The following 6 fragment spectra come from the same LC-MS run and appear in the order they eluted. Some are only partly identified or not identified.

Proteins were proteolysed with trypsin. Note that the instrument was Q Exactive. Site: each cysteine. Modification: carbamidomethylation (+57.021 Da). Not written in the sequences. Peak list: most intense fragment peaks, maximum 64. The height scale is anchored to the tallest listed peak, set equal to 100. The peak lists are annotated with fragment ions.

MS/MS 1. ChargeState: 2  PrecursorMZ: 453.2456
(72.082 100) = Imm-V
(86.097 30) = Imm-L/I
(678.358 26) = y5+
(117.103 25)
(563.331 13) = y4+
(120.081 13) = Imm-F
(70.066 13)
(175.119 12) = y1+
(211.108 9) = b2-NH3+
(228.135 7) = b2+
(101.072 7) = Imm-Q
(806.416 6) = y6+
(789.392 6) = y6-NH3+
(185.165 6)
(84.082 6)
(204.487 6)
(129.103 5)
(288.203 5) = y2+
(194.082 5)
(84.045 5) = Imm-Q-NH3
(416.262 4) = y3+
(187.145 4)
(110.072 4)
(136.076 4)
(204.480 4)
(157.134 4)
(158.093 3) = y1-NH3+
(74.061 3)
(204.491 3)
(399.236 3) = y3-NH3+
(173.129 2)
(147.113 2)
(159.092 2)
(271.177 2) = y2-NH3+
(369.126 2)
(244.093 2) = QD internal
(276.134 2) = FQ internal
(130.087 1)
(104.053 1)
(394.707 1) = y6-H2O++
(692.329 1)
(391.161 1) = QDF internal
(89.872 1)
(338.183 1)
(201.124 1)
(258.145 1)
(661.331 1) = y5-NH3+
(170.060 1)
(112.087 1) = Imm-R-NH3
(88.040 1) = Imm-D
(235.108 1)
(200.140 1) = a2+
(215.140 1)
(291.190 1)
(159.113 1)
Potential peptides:
- VQDFQIR 98%
Intensity explained: 70%

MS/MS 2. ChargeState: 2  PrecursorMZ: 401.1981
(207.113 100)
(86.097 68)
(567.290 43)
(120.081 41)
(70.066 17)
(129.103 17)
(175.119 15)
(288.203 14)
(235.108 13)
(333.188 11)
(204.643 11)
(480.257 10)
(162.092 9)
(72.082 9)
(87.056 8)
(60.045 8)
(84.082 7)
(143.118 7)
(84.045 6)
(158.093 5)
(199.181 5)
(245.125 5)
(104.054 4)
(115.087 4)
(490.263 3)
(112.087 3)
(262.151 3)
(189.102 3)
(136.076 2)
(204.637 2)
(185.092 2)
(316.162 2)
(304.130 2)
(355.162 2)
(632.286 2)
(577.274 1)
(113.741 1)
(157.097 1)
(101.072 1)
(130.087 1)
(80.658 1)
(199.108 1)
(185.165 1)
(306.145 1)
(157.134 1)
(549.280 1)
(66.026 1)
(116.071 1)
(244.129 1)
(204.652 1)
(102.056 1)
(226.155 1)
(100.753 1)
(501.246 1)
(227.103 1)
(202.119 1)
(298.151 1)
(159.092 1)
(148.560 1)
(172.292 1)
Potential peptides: no peptide assigned

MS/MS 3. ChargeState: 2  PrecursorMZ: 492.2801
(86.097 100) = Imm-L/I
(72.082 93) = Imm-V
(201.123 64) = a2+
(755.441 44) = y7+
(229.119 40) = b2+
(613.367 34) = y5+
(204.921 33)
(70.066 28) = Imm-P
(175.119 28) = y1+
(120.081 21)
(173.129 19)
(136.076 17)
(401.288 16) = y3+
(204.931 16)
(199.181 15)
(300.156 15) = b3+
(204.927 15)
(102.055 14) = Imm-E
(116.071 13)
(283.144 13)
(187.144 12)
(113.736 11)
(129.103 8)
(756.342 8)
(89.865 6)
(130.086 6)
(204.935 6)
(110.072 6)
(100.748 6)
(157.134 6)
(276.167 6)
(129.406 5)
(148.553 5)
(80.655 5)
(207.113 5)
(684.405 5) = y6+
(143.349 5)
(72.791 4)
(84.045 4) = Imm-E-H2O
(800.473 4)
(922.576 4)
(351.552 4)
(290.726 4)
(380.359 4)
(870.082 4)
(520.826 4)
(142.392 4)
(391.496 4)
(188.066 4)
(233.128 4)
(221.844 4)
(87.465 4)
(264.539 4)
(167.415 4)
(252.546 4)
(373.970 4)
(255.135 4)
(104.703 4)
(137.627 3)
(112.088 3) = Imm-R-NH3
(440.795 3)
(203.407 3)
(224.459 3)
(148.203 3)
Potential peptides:
- VEAAPDLLR 60%

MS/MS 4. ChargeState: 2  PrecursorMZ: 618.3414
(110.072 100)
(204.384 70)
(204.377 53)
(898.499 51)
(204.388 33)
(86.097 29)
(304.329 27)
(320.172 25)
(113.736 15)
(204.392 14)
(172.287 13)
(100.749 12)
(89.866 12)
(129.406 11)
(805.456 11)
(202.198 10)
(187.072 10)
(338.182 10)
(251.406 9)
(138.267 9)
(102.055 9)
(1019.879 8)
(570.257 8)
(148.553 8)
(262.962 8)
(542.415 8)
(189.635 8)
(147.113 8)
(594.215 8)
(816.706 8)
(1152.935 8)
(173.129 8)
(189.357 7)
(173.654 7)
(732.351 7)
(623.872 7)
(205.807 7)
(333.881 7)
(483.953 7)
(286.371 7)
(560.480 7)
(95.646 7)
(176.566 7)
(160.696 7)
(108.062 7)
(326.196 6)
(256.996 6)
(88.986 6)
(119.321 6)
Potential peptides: no peptide assigned

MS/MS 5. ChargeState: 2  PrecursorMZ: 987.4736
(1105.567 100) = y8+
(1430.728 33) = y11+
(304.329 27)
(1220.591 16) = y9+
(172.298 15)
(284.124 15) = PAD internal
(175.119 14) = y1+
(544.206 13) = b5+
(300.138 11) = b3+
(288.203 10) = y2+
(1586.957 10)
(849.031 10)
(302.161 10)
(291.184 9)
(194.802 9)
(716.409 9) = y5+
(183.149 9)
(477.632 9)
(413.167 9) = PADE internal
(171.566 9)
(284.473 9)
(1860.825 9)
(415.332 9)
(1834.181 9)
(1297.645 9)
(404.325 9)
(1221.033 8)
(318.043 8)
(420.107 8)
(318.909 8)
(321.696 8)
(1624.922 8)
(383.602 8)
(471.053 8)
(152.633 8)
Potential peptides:
- MPADEPIDPEYIEWIR 90%
Intensity explained: 49%

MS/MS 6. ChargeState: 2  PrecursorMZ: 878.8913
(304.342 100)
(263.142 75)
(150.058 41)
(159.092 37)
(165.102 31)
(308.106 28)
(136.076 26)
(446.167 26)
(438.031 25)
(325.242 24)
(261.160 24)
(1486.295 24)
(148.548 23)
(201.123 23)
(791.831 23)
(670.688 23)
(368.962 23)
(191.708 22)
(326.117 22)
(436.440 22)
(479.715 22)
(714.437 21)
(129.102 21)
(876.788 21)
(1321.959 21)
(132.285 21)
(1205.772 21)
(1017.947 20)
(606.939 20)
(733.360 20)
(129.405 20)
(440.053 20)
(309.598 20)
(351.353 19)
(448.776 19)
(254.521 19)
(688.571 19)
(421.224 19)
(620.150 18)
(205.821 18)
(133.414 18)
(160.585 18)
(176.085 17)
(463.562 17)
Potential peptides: not identified